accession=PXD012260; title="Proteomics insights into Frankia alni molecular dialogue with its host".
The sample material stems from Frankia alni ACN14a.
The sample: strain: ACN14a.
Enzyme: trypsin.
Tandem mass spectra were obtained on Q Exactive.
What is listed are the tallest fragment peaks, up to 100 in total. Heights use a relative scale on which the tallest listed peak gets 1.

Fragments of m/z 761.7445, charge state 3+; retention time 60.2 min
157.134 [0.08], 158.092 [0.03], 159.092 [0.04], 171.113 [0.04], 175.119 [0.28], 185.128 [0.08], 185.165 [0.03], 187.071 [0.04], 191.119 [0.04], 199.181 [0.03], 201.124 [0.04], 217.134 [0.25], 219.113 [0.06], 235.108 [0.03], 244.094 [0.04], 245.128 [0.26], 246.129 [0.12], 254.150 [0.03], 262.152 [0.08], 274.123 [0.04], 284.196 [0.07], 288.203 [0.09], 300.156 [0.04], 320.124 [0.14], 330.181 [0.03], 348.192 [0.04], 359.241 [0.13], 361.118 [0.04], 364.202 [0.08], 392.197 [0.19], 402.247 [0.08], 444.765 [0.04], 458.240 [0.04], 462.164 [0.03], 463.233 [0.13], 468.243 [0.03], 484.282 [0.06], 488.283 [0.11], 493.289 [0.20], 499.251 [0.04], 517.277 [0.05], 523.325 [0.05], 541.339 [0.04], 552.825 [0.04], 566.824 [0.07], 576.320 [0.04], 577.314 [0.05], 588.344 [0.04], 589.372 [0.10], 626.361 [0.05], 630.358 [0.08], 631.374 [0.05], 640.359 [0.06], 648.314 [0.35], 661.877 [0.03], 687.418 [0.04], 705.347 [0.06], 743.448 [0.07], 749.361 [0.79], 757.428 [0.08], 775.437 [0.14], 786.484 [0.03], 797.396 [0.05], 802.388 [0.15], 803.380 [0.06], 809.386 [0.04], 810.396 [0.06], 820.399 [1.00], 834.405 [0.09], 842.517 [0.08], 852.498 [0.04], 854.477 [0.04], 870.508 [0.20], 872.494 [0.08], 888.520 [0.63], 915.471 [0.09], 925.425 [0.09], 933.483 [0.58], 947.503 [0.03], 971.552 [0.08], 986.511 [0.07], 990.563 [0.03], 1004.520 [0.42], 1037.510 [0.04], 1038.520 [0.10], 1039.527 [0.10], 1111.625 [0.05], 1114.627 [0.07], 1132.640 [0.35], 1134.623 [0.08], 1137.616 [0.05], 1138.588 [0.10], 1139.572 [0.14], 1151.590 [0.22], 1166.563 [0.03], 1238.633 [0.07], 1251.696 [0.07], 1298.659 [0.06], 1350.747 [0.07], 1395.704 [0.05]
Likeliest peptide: EGLKLSFLPFFALATC[+57.0215]EALR [0.99]
Matched intensity: 72% | Bond coverage: 16 of 19 | Protein: Dihydrolipoamide acetyltransferase component of pyruvate dehydrogenase complex (sucB, Q0RFF3) | Position in protein: 316-335
Fragment ions:
157.134 → AL-CO internal
158.092 → y1-NH3
171.113 → GL internal
175.119 → y1
185.128 → AL internal
187.071 → b2
191.119 → FA-CO internal
201.124 → LS internal
217.134 → PF-CO internal
219.113 → FA internal
235.108 → SF internal
245.128 → PF internal
288.203 → y2
300.156 → b3
330.181 → LSF-H2O internal
348.192 → LSF internal
359.241 → y3
361.118 → C[+57.0215]EA internal
392.197 → PFF internal
444.765 → b8²⁺
458.240 → y8-H2O²⁺
462.164 → ATC[+57.0215]E internal
463.233 → PFFA internal
484.282 → b9-H2O²⁺
488.283 → y4
493.289 → b9²⁺
523.325 → b5-H2O
541.339 → b5
566.824 → b10²⁺
576.320 → PFFAL internal
640.359 → b11²⁺
648.314 → y5
749.361 → y6
757.428 → b7-H2O
775.437 → b7
802.388 → y7-H2O
803.380 → y7-NH3
820.399 → y7
870.508 → b8-H2O
888.520 → b8
915.471 → y8-H2O
933.483 → y8
986.511 → y9-H2O
1004.520 → y9
1114.627 → b10-H2O
1132.640 → b10
1151.590 → y10
1298.659 → y11
1350.747 → b12
1395.704 → y12